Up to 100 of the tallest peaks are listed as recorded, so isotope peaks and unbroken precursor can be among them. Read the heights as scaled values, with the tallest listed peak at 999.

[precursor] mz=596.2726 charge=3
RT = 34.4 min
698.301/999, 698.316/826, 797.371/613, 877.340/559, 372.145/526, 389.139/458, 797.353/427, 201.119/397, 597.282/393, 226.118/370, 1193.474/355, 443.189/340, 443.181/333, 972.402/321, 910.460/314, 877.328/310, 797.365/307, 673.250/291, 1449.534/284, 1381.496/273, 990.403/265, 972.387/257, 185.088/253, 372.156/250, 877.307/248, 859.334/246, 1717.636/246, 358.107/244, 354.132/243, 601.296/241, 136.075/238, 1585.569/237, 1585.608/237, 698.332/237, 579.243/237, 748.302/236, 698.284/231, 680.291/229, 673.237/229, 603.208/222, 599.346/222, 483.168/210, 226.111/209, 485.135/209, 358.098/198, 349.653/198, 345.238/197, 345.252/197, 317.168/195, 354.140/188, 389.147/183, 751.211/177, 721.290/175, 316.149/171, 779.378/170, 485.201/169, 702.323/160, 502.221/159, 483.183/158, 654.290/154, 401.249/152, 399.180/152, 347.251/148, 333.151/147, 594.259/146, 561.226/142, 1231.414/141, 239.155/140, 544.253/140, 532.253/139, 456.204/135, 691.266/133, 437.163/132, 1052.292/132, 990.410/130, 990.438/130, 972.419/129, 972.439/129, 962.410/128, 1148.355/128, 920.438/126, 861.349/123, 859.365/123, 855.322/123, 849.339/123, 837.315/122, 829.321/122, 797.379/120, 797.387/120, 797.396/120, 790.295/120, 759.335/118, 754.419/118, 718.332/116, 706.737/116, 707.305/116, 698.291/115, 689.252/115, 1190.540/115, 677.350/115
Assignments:
y3: 372.156
y6: 698.316
y6^2: 349.653
y7: 797.379
y8: 910.460
b6: 691.266
b7: 877.340
b8: 990.410
b10: 1190.540
y3-H2O: 354.140
y4-NH3: 483.183
y5-H2O: 579.243
y6-H2O: 680.291
y7-H2O: 779.378
b3-H2O: 358.107
b6-H2O: 673.250
b7-H2O: 859.334
b8-H2O: 972.419
a7: 849.339
internal-DLS: 316.149
internal-SDW: 389.147
Ranking:
* EMDLSDWLVTPQESH	0.90
Calculated monoisotopic mass: 1785.7880 Da; Precursor mass error: +4.5 ppm; Matched intensity: 22%; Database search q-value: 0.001; Protein match: Nuclear receptor coactivator 4 (NCOA4, Q13772); Position in protein: 298-312; Taxon: Homo sapiens; Order taken from the database: E1-D6, P11-Q12, E13-H15

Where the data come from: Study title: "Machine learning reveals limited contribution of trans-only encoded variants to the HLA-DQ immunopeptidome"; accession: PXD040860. The sample analysed here came from Homo sapiens. The sample: run type: fraction series; strain: IHW09061; material: HLA-homozygous B lymphoblastoid cells; medium: RPMI with 15% fetal bovine serum and sodium pyruvate; extract: HLA-DQ-bound peptides (SPVL3 antibody affinity eluate); fraction: RP-HPLC fraction 24. Sample preparation did not include digestion with a protease. Acquisition instrument: TripleTOF 5600.